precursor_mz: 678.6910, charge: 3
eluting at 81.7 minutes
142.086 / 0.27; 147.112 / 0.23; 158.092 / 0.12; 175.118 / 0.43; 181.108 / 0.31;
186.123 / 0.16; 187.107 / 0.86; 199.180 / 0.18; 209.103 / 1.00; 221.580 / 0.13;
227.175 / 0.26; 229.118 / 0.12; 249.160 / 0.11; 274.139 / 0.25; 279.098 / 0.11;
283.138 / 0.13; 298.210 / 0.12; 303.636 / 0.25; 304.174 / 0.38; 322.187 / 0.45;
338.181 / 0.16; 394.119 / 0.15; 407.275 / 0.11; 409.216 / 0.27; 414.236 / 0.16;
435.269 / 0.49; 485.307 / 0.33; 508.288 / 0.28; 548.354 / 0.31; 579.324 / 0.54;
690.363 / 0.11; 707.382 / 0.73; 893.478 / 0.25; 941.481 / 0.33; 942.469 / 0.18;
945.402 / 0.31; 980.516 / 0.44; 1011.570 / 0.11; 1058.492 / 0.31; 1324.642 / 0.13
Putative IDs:
1. HALIIYDDLSK(+58.01)QAVAYR - 0.75
Measured neutral mass: 2033.051 Da
Assigned peaks:
b2: 209.10
y6: 707.38
y5: 579.32
b4: 435.27
b3: 322.19
y8: 980.52
y1: 175.12
b3-18: 304.17
b8: 941.48
b5: 548.35
a2: 181.11
y4: 508.29
y3: 409.22
int(LI): 227.18
y7: 893.48
int(SK(+58.01)): 274.14
int(LI-28): 199.18
y2: 338.18
int(DL): 229.12
y1-17: 158.09
int(ALI): 298.21
a4: 407.28
y6-17: 690.36
int(YD): 279.10

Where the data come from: Species in the dataset: Caenorhabditis elegans and Homo sapiens. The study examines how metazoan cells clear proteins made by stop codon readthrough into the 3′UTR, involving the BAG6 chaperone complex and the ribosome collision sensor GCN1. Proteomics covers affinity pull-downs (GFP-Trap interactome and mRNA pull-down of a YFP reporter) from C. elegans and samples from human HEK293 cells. The digesting enzyme was trypsin. Which instrument and fragmentation? Q Exactive HF and HCD.